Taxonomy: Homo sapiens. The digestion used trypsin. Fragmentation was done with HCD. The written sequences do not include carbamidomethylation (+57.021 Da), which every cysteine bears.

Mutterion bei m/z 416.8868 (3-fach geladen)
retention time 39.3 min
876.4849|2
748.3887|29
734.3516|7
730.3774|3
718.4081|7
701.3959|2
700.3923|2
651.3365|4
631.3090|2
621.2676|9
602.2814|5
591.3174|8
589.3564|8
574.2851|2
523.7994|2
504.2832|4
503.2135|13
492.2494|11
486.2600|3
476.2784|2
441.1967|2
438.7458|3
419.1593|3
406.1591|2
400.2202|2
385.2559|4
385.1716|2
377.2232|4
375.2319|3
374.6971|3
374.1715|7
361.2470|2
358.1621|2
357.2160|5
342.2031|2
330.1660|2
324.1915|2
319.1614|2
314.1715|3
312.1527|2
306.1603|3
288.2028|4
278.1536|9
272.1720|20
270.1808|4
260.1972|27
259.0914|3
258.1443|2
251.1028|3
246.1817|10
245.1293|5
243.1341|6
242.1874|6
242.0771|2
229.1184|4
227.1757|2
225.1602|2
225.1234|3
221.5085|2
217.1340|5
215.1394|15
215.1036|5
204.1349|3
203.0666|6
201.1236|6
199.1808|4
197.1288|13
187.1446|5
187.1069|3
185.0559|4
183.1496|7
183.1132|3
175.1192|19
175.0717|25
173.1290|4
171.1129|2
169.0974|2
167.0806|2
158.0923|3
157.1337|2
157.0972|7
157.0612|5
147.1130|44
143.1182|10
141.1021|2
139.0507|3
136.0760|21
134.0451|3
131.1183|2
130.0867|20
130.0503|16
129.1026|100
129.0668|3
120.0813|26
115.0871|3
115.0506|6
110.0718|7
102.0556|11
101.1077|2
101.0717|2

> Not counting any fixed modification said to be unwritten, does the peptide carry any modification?
Affirmative: deamidation on Q9.

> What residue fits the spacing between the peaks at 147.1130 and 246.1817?
The gap amounts to 99.0687; the matching residue is valine (V) at residue mass 99.0684.

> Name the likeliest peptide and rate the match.
DSGLKPFEQ[+0.9840]VK [99%]

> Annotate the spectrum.
101.11 (immonium K); 102.06 (immonium E); 120.08 (immonium F); 129.10 (y1-H2O); 130.09 (y1-NH3); 147.11 (y1); 175.07 (a2); 185.06 (b2-H2O); 203.07 (b2); 242.08 (b3-H2O); 246.18 (y2); 258.14 (SGL internal); 357.22 (y3-H2O); 358.16 (EQ[+0.9840]V internal); 374.17 (PFE internal); 374.70 (y6 2+); 406.16 (FEQ[+0.9840] internal); 438.75 (y7 2+); 486.26 (y4-H2O); 503.21 (PFEQ[+0.9840] internal); 523.80 (y9 2+); 602.28 (PFEQ[+0.9840]V internal); 651.34 (y5); 730.38 (y6-H2O); 748.39 (y6); 876.48 (y7)

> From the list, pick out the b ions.
b2.

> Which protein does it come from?
Long-chain-fatty-acid--CoA ligase 1 (ACSL1, P33121), residues 644 to 654.